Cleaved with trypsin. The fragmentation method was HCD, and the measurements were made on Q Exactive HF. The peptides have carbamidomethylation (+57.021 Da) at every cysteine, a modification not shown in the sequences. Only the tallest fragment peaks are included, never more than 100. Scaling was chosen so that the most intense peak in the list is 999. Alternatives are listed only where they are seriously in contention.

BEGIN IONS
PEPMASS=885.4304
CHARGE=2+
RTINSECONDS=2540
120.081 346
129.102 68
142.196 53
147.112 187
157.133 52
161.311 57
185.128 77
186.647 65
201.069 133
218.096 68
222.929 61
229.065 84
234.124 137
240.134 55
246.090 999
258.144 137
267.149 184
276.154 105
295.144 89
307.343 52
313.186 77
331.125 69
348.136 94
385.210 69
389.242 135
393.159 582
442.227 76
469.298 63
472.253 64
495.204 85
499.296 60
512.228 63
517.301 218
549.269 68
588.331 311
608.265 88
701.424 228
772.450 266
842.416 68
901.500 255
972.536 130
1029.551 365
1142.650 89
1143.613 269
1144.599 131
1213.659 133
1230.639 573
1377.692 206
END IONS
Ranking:
1. MNFFSNGAEALAQIEK	99%
Mods: none
Molecular formula: C78H120N20O25S
Calculated monoisotopic mass: 1768.8454 Da
Precursor mass error: +0.5 ppm
Matched intensity: 79%
Bonds covered: 14 of 15
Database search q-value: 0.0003
Precursor neutral mass: 1768.846 Da
Residues the ladder does not order: M1-N2
Assigned peaks: y1 147.112; y2 276.154; y3 389.242; y4 517.301; y5 588.331; y6 701.424; y7 772.450; y8 901.500; y9 972.536; y10 1029.551; y11 1143.613; y12 1230.639; y13 1377.692; b2 246.090; b3 393.159; y1-H2O 129.102; y2-H2O 258.144; y4-H2O 499.296; b2-NH3 229.065; a2 218.096; AL-CO internal 157.133; AL internal 185.128; FF-CO internal 267.149; FF internal 295.144; LAQ internal 313.186; AEAL internal 385.210; AQIE internal 442.227; imm. F 120.081